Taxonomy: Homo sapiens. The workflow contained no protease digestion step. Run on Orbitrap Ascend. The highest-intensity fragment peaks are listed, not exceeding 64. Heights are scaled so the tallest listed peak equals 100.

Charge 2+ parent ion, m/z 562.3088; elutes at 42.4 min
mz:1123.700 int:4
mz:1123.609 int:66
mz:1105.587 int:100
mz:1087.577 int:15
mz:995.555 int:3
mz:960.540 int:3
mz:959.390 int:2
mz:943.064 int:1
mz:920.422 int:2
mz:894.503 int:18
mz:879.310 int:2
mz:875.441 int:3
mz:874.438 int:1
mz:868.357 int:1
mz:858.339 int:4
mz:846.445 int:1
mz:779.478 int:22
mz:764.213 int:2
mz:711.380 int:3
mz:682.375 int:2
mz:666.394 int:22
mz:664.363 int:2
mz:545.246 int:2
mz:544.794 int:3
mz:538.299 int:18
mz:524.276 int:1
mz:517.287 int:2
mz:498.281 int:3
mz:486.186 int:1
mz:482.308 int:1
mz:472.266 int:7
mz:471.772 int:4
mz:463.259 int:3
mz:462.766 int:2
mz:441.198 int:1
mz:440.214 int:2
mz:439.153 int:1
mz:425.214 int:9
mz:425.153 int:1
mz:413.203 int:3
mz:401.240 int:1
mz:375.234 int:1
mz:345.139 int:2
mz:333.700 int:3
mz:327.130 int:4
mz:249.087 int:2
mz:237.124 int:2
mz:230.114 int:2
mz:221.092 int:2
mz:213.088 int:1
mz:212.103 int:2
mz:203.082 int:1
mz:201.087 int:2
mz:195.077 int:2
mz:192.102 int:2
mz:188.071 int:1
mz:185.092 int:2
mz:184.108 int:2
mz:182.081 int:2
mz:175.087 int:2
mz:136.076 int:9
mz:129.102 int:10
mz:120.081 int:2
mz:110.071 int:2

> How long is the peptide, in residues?
Residue count: 9.

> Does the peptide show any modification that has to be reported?
No reportable modification.

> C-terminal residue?
Tyrosine, i.e. Y.

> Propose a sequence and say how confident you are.
1. QTDIKLSRY [almost certain, 99%]

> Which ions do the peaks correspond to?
[(136.076, "immonium Y"), (182.081, "y1"), (212.103, "b2-H2O"), (213.088, "b2-NH3"), (230.114, "b2"), (327.130, "b3-H2O"), (333.700, "y5^2"), (345.139, "b3"), (425.214, "y3"), (440.214, "b4-H2O"), (441.198, "b4-NH3"), (462.766, "b8-H2O^2"), (463.259, "b8-NH3^2"), (471.772, "b8^2"), (498.281, "y8^2"), (538.299, "y4"), (666.394, "y5"), (682.375, "b6-NH3"), (779.478, "y6"), (894.503, "y7"), (995.555, "y8"), (1123.609, "parent")]

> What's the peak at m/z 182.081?
Identity of m/z 182.081: y1 - the last residue (Y), charge 1+.

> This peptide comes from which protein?
Bridge-like lipid transfer protein family member 1 (BLTP1, Q2LD37), residues 2589 to 2597.